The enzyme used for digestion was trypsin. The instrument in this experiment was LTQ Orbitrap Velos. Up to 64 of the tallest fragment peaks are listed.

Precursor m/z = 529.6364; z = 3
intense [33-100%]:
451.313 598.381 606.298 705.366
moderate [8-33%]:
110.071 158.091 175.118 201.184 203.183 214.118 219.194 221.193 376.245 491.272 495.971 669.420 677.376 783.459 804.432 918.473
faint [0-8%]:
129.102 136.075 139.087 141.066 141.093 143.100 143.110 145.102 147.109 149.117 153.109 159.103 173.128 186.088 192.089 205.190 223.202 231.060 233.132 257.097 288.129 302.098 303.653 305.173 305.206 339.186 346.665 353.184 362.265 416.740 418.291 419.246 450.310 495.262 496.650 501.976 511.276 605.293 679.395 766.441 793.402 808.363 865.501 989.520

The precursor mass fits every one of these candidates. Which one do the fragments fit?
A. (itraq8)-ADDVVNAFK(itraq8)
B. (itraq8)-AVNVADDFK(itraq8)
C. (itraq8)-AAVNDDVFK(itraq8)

Choose A, (itraq8)-ADDVVNAFK(itraq8). The counts of b and y ions that match are 11 for A, 4 for B and 4 for C.

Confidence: very strong, 99%
Peak identities: 451.31 is y1, 598.38 is y2, 669.42 is y3, 783.46 is y4, 376.25 is b1, 491.27 is b2, 606.30 is b3, 705.37 is b4, 804.43 is b5, 918.47 is b6, 989.52 is b7, 865.50 is y5-NH3, 214.12 is int(VN), 231.06 is int(DD)